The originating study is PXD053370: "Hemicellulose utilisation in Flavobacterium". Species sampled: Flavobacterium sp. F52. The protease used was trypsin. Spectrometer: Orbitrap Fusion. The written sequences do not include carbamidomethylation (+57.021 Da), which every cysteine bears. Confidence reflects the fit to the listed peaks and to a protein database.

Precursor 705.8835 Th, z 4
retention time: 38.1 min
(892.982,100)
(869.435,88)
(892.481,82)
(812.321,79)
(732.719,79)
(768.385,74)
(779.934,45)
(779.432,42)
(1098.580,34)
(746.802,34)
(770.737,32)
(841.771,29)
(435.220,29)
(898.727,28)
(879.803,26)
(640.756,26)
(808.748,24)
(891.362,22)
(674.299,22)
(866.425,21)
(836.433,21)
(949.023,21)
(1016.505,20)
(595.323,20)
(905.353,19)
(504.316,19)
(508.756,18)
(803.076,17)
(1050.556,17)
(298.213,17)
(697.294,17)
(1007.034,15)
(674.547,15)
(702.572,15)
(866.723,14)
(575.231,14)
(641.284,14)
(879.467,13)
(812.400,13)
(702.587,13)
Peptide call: ALIVNNPSDLPEPSKLDRVEEPFIK
Conf.: strong
Modified residues: none
Elemental formula: C127H206N32O40
Calculated mass: 2819.5069 Da
Error: -0.7 ppm
Backbone bonds with an ion: 9 of 24
Measured neutral mass: 2819.505 Da
Ion assignments:
298.213 b3
504.316 y4
595.323 y15+++
732.719 y19+++
770.737 y20+++
779.432 y13++
779.934 y13++ isotope
808.748 y21+++
841.771 y22+++
879.467 y23+++
879.803 y23+++ isotope
892.481 y15++
892.982 y15++ isotope
949.023 y16++
1098.580 y19++